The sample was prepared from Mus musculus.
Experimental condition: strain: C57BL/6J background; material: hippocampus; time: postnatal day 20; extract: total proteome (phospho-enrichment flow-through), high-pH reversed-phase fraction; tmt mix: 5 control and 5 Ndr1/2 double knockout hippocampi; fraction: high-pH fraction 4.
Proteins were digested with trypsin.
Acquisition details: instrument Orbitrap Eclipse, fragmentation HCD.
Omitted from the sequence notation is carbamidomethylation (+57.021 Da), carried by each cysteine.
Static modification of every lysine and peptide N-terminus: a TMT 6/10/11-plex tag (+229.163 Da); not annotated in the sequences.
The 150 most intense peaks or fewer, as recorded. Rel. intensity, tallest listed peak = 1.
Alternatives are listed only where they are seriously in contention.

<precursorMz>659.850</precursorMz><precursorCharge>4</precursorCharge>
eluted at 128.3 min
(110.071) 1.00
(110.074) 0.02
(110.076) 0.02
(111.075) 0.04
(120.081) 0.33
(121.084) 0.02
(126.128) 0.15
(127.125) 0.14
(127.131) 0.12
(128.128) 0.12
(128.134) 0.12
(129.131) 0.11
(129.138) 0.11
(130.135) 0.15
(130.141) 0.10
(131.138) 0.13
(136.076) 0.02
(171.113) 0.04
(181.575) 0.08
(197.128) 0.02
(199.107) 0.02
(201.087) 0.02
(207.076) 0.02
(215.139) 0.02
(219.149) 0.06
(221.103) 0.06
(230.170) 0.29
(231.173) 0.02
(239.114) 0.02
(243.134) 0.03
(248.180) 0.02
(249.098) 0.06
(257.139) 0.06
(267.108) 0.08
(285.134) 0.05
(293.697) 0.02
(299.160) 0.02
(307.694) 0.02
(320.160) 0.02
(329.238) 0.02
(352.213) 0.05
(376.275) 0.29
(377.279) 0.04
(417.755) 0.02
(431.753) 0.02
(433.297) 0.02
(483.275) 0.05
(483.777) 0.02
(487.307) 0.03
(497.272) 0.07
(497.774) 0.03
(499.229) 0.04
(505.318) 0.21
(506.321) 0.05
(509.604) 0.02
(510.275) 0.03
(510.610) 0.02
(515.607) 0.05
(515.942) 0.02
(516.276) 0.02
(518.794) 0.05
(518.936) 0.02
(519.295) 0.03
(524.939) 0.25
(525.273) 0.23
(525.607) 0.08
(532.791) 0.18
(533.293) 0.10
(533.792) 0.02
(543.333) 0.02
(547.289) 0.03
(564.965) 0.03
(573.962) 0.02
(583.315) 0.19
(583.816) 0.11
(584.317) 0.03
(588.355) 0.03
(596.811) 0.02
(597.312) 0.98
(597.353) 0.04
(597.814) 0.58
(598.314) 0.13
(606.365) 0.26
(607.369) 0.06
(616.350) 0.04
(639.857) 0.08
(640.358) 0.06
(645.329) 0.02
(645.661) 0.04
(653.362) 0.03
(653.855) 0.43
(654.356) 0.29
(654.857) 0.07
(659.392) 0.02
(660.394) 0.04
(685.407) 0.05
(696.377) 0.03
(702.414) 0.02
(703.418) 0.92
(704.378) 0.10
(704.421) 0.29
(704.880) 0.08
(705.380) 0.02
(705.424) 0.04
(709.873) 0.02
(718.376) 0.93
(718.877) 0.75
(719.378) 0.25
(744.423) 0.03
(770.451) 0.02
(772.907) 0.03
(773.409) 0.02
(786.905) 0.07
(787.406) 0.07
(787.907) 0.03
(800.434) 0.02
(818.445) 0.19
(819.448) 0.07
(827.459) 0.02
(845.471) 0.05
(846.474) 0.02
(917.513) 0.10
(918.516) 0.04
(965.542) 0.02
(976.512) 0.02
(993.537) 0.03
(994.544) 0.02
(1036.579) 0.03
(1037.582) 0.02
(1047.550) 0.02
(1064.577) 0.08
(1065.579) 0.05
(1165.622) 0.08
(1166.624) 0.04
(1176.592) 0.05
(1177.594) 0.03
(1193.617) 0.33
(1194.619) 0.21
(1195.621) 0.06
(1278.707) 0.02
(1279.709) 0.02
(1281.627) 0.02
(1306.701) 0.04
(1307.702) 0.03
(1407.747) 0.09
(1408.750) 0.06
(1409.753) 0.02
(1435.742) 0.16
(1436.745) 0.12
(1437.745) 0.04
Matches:
- VREFTMAEIEHFVDPTEK [near certain]
Modifications: only the fixed ones | Molecular formula: C113[13C]8H188N26[15N]2O35S | Calculated mass: 2635.3722 Da | Protein's organism: Mus musculus | Neutral mass: 2635.371 Da
Annotated peaks: 110.07 (immonium H), 111.08 (immonium H M+1), 120.08 (immonium F), 121.08 (immonium F M+1), 126.13 (reporter ion), 127.13 (reporter ion), 127.13 (reporter ion), 128.13 (reporter ion), 128.13 (reporter ion), 129.13 (reporter ion), 129.14 (reporter ion), 130.14 (reporter ion), 130.14 (reporter ion), 131.14 (reporter ion), 171.11 (internal-PT-28), 199.11 (internal-PT), 201.09 (internal-AE), 215.14 (internal-EI-28), 230.17 (cleaved tag), 231.17 (cleaved tag M+1), 239.11 (internal-EH-28), 243.13 (internal-EI), 249.10 (internal-EH-18), 257.14 (internal-HF-28), 267.11 (internal-EH), 285.13 (internal-HF), 307.69 (b(3)(2+)), 329.24 (b(1)), 352.21 (y(4)(2+)), 376.28 (y(1)), 377.28 (y(1) M+1), 431.75 (b(5)(2+)), 487.31 (y(2)-18), 497.27 (b(6)(2+)), 497.77 (b(6)(2+) M+1), 499.23 (internal-HFVD), 505.32 (y(2)), 506.32 (y(2) M+1), 524.94 (b(11)(3+)), 525.27 (b(11)(3+) M+1), 525.61 (b(11)(3+) M+2), 532.79 (b(7)(2+)), 533.29 (b(7)(2+) M+1), 533.79 (b(7)(2+) M+2), 573.96 (b(12)(3+)), 588.36 (y(3)-18), 597.31 (b(8)(2+)), 597.35 (b(3)-17), 597.81 (b(8)(2+) M+1), 598.31 (b(8)(2+) M+2), 606.37 (y(3)), 607.37 (y(3) M+1), 645.33 (b(14)(3+)), 645.66 (b(14)(3+) M+1), 653.86 (b(9)(2+)), 654.36 (b(9)(2+) M+1), 654.86 (b(9)(2+) M+2), 685.41 (y(4)-18), 703.42 (y(4)), 704.42 (y(4) M+1), 705.42 (y(4) M+2), 718.38 (b(10)(2+)), 718.88 (b(10)(2+) M+1), 719.38 (b(10)(2+) M+2), 744.42 (b(4)-17), 786.91 (b(11)(2+)), 787.41 (b(11)(2+) M+1), 787.91 (b(11)(2+) M+2), 800.43 (y(5)-18), 818.45 (y(5)), 819.45 (y(5) M+1), 845.47 (b(5)-17), 846.47 (b(5)-17 M+1), 917.51 (y(6)), 918.52 (y(6) M+1), 965.54 (a(6)), 976.51 (b(6)-17), 993.54 (b(6)), 994.54 (b(6) M+1), 1036.58 (a(7)), 1037.58 (a(7) M+1), 1047.55 (b(7)-17), 1064.58 (b(7)), 1065.58 (b(7) M+1), 1165.62 (a(8)), 1166.62 (a(8) M+1), 1176.59 (b(8)-17), 1177.59 (b(8)-17 M+1), 1193.62 (b(8)), 1194.62 (b(8) M+1), 1195.62 (b(8) M+2), 1278.71 (a(9)), 1279.71 (a(9) M+1), 1306.70 (b(9)), 1307.70 (b(9) M+1), 1407.75 (a(10)), 1408.75 (a(10) M+1), 1409.75 (a(10) M+2), 1435.74 (b(10)), 1436.75 (b(10) M+1), 1437.75 (b(10) M+2)